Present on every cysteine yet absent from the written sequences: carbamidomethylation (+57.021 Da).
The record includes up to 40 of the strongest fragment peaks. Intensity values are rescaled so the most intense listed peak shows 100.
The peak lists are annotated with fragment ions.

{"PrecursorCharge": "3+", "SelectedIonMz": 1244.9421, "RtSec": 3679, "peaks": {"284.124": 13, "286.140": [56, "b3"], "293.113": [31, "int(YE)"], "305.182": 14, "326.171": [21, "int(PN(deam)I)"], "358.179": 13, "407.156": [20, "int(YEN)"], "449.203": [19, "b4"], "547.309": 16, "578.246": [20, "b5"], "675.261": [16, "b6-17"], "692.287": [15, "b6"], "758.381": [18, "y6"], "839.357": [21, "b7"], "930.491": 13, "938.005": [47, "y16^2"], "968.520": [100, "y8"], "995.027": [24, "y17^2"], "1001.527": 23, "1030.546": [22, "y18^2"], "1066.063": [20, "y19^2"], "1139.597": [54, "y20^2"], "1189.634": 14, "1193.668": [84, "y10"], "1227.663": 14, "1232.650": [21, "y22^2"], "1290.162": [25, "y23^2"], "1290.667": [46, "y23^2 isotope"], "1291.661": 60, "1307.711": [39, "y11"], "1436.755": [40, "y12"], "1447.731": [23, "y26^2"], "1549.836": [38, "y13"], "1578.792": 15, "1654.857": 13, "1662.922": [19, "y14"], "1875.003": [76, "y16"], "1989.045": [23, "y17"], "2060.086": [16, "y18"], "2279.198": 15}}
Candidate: ADVYENFTDVDSVFAANPN(deam)IIENPKPIATFTYR
Estimated probability: 95%
Modifications: deamidation on N19 | Formula: C170H250N40O55 | Theoretical neutral mass: 3731.7995 Da | Explained intensity: 81% | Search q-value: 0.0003 | From protein: Aspartokinase (Cthe_1375, A3DF78) | Position in protein: 212-244 | Observed mass: 3731.804 Da | Order not fixed by the main ion series: A1-V3, T8-V10, S12-V13, P18-N19, P24-K25, P26-I27, A28-R33

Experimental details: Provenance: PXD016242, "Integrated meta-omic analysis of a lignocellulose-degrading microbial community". Experimental condition: organism: SEM1b microbial consortium (Ruminiclostridium thermocellum, Coprothermobacter proteolyticus, Methanothermobacter thermautotrophicus and others); material: cells from culture; medium: spruce cellulose medium; time: 23 h. Proteolysis was carried out with trypsin. Instrument: Q Exactive (fragmentation by HCD).